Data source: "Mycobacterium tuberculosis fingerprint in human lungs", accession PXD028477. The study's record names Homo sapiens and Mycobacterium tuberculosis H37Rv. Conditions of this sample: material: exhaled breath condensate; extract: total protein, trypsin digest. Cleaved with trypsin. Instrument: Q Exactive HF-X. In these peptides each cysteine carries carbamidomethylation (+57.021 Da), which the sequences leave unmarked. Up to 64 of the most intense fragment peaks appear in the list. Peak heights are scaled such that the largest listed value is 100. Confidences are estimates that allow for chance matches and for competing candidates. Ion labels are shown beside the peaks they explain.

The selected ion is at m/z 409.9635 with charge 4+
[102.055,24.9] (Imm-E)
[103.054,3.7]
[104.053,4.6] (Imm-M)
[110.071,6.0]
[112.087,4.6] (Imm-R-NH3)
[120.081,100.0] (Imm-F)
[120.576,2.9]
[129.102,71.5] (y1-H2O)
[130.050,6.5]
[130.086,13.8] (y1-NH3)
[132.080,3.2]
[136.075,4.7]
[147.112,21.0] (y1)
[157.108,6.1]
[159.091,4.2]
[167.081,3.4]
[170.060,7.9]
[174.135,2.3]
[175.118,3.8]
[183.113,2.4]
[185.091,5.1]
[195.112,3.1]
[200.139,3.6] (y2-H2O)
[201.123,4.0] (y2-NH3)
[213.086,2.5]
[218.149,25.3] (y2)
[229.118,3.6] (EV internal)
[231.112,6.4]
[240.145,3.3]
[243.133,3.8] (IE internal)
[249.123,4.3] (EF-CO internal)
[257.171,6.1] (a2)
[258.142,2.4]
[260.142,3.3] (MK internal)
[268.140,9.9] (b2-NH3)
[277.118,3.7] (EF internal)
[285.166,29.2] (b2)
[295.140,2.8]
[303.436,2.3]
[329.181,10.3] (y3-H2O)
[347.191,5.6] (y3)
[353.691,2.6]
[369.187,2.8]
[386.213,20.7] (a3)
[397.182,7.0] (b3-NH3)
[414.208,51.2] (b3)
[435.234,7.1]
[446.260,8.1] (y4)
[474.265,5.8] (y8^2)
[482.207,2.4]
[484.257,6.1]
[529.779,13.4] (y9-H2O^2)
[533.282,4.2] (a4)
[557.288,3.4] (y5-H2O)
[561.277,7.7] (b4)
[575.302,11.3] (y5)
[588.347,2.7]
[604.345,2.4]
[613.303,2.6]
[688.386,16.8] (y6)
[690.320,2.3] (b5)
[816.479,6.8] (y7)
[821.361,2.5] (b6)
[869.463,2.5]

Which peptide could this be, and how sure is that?
RQEFEMKIEVEAK, secure

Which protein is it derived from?
Alpha-2-macroglobulin (A2M, Q7SIH1, Bos taurus), residues 313 to 325.

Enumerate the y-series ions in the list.
y1, y2, y3, y4, y5, y6, y7 and y8.

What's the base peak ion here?
The annotation at m/z 120.081 is Imm-F, which stands for the immonium ion of phenylalanine.